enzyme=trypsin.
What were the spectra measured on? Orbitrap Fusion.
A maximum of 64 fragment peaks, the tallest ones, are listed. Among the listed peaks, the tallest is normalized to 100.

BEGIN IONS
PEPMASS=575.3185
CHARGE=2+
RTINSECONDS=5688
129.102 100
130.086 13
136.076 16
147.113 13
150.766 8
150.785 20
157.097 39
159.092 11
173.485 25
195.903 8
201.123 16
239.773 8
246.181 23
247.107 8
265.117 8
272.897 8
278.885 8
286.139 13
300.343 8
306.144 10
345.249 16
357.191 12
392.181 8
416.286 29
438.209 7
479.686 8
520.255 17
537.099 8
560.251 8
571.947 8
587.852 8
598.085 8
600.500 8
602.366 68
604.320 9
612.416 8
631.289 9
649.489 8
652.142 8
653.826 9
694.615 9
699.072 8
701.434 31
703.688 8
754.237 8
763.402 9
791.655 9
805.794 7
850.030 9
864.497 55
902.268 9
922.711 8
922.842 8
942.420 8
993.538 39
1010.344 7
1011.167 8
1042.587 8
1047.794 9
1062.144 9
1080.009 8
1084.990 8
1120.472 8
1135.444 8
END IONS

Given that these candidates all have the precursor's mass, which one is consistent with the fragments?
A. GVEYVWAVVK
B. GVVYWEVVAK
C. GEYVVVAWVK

Option A: GVEYVWAVVK.

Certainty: firm
Ion assignments: y1 (147.11); y2 (246.18); y3 (345.25); y4 (416.29); y5 (602.37); y6 (701.43); y7 (864.50); y8 (993.54); b2 (157.10); b3 (286.14); y1-NH3 (130.09); a2 (129.10); int VWA (357.19); int VEY (392.18); int YVWA (520.26); immonium Y (136.08); immonium W (159.09)